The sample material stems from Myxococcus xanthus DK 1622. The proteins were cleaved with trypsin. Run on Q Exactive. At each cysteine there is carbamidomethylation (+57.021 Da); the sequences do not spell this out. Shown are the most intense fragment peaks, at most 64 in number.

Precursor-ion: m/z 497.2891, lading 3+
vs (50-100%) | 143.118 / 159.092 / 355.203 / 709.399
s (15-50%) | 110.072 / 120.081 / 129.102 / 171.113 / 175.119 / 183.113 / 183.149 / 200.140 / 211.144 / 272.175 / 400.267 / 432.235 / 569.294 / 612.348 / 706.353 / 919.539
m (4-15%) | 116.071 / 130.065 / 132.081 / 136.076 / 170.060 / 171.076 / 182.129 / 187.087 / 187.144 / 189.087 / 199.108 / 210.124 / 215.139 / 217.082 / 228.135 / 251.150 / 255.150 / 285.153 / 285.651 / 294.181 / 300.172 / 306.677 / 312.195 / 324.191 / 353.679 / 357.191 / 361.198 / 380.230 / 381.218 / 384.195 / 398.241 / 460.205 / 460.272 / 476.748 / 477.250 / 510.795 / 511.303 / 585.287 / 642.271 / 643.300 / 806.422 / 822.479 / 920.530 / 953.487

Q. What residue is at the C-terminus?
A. R, that is, arginine.

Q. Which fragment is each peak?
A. y1+ +R at 175.12 | y2+ +P at 272.18 | y3+ +K at 400.27 | y5+ +PD at 612.35 | y5++ at 306.68 | y6+ +P at 709.40 | y6++ at 355.20 | y7+ +L at 822.48 | y8+ +P at 919.54 | y8++ at 460.27 | y9++ +T at 510.80 | b2+ +GL at 171.11 | b3+ +W at 357.19 | a2+ at 143.12 | internal-PL-CO at 183.15 | internal-IT-CO at 187.14 | internal-TP at 199.11 | internal-PL at 211.14 | internal-IT at 215.14 | internal-ITP-H2O at 294.18 | internal-LW at 300.17 | internal-ITP at 312.20 | immonium W at 159.09

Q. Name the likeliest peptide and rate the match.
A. GLWITPLPPDKPR (0.99)

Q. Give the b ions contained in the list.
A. b2 and b3.

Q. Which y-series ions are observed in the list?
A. y1, y2, y3, y5, y6, y7, y8 and y9.

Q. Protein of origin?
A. FAD-binding domain protein (MXAN_4302, Q1D4E6), residues 221 to 233.